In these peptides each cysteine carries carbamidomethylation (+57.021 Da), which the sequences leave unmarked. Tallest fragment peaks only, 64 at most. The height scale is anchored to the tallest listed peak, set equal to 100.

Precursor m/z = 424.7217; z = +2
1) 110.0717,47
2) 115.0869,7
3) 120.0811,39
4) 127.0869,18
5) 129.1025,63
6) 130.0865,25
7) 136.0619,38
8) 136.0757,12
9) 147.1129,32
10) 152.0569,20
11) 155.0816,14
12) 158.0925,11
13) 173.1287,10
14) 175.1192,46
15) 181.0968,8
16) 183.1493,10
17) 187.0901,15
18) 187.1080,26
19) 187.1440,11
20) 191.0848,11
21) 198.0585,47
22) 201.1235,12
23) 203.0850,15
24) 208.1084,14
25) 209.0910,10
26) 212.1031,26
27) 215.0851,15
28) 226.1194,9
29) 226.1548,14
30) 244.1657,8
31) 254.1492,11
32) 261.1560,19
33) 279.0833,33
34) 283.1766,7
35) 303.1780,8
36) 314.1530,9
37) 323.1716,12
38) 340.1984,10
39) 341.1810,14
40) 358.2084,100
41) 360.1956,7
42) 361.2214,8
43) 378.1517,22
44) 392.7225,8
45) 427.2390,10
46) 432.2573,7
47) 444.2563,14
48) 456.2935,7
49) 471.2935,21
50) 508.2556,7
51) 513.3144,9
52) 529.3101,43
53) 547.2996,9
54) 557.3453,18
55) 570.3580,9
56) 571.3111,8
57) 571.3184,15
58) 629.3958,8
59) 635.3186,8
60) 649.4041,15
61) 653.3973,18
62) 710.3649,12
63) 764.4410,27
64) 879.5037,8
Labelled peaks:
- y1, 147.1129
- y2, 261.1560
- y3, 358.2084
- y4, 471.2935
- y5, 570.3580
- b2, 279.0833
- b3, 378.1517
- y1-H2O, 129.1025
- y1-NH3, 130.0865
- y3-H2O, 340.1984
- y3-NH3, 341.1810
- b2-CH4SO, 215.0851
- b3-CH4SO, 314.1530
- b4-CH4SO, 427.2390
- parent-CH4SO²⁺, 392.7225
First choice: M[Oxidation]MVLPNK
Probability correct: 75%
Competing matches: MM[Oxidation]VLPNK, 20%
Neutral mass: 847.429 Da

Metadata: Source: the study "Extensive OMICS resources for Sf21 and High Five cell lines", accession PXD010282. Species in the dataset: Spodoptera frugiperda and Trichoplusia ni. Recorded for this sample: strain: Sf21; material: cells; extract: tryptic peptides, high pH reversed-phase prefractionated; method: MaxQuant Andromeda peak list, HCD FTMS. The protease here was trypsin. Fragments with a clear isotope pattern were recalculated as singly charged ions.